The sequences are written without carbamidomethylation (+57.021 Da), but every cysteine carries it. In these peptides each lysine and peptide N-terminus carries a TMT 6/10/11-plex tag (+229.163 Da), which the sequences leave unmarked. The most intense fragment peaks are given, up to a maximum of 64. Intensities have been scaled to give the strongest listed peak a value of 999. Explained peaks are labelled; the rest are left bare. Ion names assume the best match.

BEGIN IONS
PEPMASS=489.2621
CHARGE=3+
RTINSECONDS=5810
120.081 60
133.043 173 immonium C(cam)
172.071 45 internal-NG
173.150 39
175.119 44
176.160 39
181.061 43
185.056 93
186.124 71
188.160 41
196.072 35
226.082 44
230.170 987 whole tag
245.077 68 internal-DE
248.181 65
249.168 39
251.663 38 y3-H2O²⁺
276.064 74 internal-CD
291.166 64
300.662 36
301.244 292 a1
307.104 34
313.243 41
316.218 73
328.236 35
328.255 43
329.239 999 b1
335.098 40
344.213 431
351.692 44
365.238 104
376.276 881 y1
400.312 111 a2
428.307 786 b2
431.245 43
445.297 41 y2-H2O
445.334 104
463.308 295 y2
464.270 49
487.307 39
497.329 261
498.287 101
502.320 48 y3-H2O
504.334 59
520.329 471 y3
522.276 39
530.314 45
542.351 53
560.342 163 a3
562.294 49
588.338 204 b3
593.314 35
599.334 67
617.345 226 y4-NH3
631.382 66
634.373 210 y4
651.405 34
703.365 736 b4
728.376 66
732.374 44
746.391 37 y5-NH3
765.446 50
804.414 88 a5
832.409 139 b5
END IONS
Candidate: VVCDENGSK
Posterior probability: 99%
Other candidates: none
Modified residues: only the fixed ones
Precursor error: -0.2 ppm
Share of listed intensity explained: 72%
Backbone bonds with an ion: 8 of 8
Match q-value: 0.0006

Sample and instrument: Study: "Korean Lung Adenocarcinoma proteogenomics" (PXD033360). The specimen is from Homo sapiens. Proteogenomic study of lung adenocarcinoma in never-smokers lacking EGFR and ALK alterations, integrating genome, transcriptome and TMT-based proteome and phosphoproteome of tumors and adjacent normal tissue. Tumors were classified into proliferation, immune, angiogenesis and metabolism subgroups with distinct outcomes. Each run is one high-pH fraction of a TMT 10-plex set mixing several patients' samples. Sample details: material: lung tissue; clinical group: never-smoker lung adenocarcinoma without EGFR or ALK alteration; extract: tryptic peptides, high-pH reversed-phase fraction, global proteome; fraction: 9. The digesting enzyme was trypsin. Spectra were recorded on Q Exactive using HCD fragmentation.